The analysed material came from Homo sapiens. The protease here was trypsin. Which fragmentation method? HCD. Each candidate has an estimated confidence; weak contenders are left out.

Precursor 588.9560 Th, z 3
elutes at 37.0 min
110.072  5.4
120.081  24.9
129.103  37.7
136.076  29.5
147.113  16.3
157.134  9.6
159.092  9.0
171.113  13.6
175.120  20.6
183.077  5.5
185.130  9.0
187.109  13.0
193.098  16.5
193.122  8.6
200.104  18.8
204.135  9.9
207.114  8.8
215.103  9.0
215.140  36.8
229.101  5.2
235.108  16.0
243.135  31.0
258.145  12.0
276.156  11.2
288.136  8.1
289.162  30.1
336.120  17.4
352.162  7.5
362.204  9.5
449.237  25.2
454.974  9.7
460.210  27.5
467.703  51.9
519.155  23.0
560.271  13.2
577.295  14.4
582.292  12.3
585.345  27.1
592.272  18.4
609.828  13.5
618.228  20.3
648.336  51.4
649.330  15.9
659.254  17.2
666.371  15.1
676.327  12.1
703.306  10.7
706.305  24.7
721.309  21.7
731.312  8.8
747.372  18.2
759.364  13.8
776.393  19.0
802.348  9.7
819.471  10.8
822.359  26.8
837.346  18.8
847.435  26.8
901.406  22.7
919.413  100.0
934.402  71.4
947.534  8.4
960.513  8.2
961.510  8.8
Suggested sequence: FSALQQ(+0.98)AVPTESTDNR
Match probability: 50%
Other contenders: FSALQ(+0.98)QAVPTESTDNR [45%]
Too few site-determining ions to place the modification firmly.
Source protein: Eukaryotic translation initiation factor 4 gamma 1 (EIF4G1, Q04637)
Taxon: Homo sapiens
Observed mass: 1763.846 Da
Fragment annotation (first sequence):
120.081: F immonium
175.120: y1
207.114: a2
235.108: b2
288.136: b3-H2O
289.162: y2
460.210: y8²⁺
592.272: y5
676.327: b6
703.306: y6-H2O
721.309: y6
747.372: b7
822.359: y7
901.406: y8-H2O
919.413: y8
Apparently also in the isolation window: DVIAQAQSGTGK, charge 2, m/z 587.81; its peaks: y1 147.113, y2 204.135, b2 215.103, y4 362.204, y5 449.237, y6 577.295, y7 648.336, y8 776.393, y10 960.513